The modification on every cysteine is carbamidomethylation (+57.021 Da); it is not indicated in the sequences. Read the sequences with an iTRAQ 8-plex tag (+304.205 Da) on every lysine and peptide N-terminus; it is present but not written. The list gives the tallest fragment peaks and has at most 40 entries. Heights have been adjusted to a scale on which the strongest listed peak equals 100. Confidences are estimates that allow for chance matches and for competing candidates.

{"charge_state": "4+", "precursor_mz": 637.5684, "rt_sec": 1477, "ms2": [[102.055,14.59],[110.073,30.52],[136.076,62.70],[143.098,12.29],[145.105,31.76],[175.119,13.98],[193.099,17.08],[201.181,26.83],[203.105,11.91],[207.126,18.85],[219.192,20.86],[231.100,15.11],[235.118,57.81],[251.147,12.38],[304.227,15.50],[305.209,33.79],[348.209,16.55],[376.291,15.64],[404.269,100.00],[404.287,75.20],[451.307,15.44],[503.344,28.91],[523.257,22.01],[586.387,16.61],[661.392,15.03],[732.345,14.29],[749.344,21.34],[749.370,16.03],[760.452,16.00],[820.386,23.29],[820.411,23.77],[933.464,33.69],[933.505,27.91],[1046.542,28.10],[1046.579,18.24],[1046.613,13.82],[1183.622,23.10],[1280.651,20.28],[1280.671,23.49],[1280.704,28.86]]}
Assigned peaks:
mz,ion
175.119,y1 +R
523.257,y4 +QGY
749.370,y6 +PE
820.386,y7 +A
933.464,y8 +I
1046.579,y9 +L
1183.622,y10 +H
1280.671,y11 +P
404.287,b1 +V
732.345,y6-NH3
586.387,b3-H2O
376.291,a1
348.209,int(PHL)
102.055,Imm-E
110.073,Imm-H
136.076,Imm-Y
305.209,whole tag
Proposed peptides: {"VISEADGYQPHLIAPEQGYR": "leaning", "VVTEADGYQPHLIAPEQGYR": "doubtful"}
Different peptides fit this precursor.
Measured neutral mass: 2546.244 Da

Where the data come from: Taxonomy: Arachis hypogaea. Conditions of this sample: run type: fraction series; material: shell; extract: high-pH reversed-phase peptide fraction; itraq channels: mixed treatment conditions. Proteins were proteolysed with trypsin. Run on TripleTOF 5600.